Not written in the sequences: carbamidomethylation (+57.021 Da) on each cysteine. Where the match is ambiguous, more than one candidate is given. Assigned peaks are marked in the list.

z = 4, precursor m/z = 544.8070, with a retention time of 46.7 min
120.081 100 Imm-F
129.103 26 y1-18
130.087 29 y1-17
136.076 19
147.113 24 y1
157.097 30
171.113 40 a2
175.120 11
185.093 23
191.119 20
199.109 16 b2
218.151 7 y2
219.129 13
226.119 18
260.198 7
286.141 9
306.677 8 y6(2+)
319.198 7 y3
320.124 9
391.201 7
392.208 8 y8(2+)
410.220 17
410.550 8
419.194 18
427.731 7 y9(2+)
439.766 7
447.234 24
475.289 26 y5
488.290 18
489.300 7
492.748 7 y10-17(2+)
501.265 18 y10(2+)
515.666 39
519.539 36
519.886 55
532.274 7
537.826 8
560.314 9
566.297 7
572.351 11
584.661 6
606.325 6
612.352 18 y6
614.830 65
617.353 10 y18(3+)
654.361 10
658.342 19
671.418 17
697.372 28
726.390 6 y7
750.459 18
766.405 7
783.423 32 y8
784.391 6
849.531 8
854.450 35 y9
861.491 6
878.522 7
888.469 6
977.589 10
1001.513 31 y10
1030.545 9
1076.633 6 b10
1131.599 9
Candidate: TPQVNRPLVAVFAGNHGVTAK
Assignment confidence: secure, 99%
Runners-up: -
Elemental formula: C97H158N30O27; Calculated monoisotopic mass: 2175.1913 Da; Mass error: +3.5 ppm; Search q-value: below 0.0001; Protein match: Nicotinate-nucleotide--dimethylbenzimidazole phosphoribosyltransferase (cobT, Q57DN9); Position in protein: 61-81; Taxon: Brucella abortus; Residues whose order the peaks leave open: T1-P2, V4-A10, G17-V18

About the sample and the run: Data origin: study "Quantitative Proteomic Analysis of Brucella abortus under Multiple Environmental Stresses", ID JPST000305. Sample organism: Brucella abortus. Sample details: strain: 104-M; material: cells. The digest was prepared with trypsin. The mass spectrometer used for acquisition was Q Exactive.